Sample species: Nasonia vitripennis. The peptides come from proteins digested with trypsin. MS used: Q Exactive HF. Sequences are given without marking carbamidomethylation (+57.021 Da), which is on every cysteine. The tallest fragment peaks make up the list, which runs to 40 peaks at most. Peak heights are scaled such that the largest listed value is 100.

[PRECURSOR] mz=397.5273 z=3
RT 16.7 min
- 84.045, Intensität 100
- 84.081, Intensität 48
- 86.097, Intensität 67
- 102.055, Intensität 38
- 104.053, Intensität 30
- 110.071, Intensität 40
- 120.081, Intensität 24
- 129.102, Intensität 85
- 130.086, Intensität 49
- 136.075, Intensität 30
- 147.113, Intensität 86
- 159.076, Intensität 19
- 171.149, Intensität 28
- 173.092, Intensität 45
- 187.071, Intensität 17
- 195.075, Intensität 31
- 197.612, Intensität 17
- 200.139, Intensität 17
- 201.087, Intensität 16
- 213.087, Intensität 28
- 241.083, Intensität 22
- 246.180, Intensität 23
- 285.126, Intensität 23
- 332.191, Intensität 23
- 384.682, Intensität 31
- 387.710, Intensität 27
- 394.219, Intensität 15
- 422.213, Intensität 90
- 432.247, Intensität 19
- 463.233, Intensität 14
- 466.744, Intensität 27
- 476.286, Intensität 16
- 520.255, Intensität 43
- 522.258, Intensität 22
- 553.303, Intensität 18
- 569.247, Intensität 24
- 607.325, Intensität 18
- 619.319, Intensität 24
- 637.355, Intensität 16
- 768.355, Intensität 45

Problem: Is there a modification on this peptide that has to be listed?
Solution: Negative.

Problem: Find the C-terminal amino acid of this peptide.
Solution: K = lysine.

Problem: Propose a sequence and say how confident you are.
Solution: {"EEGTHEVYVK": "99%"}

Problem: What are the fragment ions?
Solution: 147.113 -> y1 +K | 246.180 -> y2 +V | 637.355 -> y5 +EVY | 387.710 -> y6^2+ +H | 466.744 -> y8^2+ +GT | 129.102 -> y1-H2O | 130.086 -> y1-NH3 | 522.258 -> y9-H2O^2+ | 241.083 -> b2-H2O | 102.055 -> a1 | 84.045 -> imm E-H2O | 84.081 -> imm K-NH3 | 110.071 -> imm H | 136.075 -> imm Y

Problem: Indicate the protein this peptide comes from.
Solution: Calponin-homology (CH) domain-containing protein (A0A7M7QGZ6), residues 1619 to 1628 (shared; other genes: 4).